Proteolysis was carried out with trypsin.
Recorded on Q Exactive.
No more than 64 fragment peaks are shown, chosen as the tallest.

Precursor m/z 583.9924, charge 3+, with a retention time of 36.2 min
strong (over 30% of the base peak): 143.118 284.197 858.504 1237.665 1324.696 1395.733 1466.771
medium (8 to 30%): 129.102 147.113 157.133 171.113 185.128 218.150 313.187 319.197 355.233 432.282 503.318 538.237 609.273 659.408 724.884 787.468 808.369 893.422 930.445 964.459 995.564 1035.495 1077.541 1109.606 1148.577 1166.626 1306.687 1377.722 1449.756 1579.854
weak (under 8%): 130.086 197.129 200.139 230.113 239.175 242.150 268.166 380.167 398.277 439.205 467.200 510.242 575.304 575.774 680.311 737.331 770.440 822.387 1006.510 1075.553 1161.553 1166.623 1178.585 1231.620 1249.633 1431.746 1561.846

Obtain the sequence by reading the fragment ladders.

With a charge of 3+, the precursor at m/z 583.9924 amounts to 1748.955 Da as a neutral molecule.

y ions: C-terminus first, starting mass water plus a proton (19.018):
y1 147.113: +128.095 = K
y2 218.150: +71.037 = A
y3 319.197: +101.047 = T
y4 432.282: +113.085 = L/I
y5 503.318: +71.036 = A
y(n) 659.408: +156.090 = possibly R, or G + V (order not shown)
y(n) 787.468: +128.060 = Q
y(n) 858.504: +71.036 = A
y(n) 995.564: +137.060 = H
y(n) 1109.606: +114.042 = N
y(n) 1166.626: +57.020 = G
y(n) 1237.665: +71.039 = A
y(n) 1324.696: +87.031 = S
y(n) 1395.733: +71.037 = A
y(n) 1466.771: +71.038 = A
y(n) 1579.854: +113.083 = L/I
Between the last y ion and the whole peptide (MH+): 170.11 = possibly A + V, or G + L/I (order not shown)

For the b series, read from the N-terminus and start from a proton (1.007):
b2 171.113: +170.106 = possibly A + V, or G + L/I (order not shown)
b3 284.197: +113.084 = L/I
b4 355.233: +71.036 = A
b(n) 1148.577: +793.344 = a gap of unknown composition

Between the cleavages of b 1148.577 and y 659.408, by the precursor mass: 57.02 = G
Between the cleavages of b 1148.577 and y 503.318, by the precursor mass: 99.07 = V

That gives [170.106]LAASAGNHAQGVALTAK; these steps do not settle the rest. Each L may be isoleucine.

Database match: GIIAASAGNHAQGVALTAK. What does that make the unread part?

170.106: GI, 170.106 by calculation
Peptide mass: 1748.953 Da (calculated).

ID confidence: almost certain
Fragment annotation: [(129.10, "y1-H2O+"), (130.09, "y1-NH3+"), (143.12, "a2+"), (147.11, "y1+"), (157.13, "int(IA-CO)"), (171.11, "b2+"), (185.13, "int(IA)"), (200.14, "y2-H2O+"), (218.15, "y2+"), (230.11, "int(AAS)"), (284.20, "b3+"), (319.20, "y3+"), (355.23, "b4+"), (380.17, "int(AGNH)"), (432.28, "y4+"), (503.32, "y5+"), (575.30, "y12-NH3++"), (659.41, "y7+"), (724.88, "y16-H2O++"), (770.44, "y8-NH3+"), (787.47, "y8+"), (858.50, "y9+"), (995.56, "y10+"), (1109.61, "y11+"), (1148.58, "b13+"), (1166.63, "y12+"), (1237.67, "y13+"), (1306.69, "y14-H2O+"), (1324.70, "y14+"), (1377.72, "y15-H2O+"), (1395.73, "y15+"), (1449.76, "y16-NH3+"), (1466.77, "y16+"), (1561.85, "y17-H2O+"), (1579.85, "y17+")]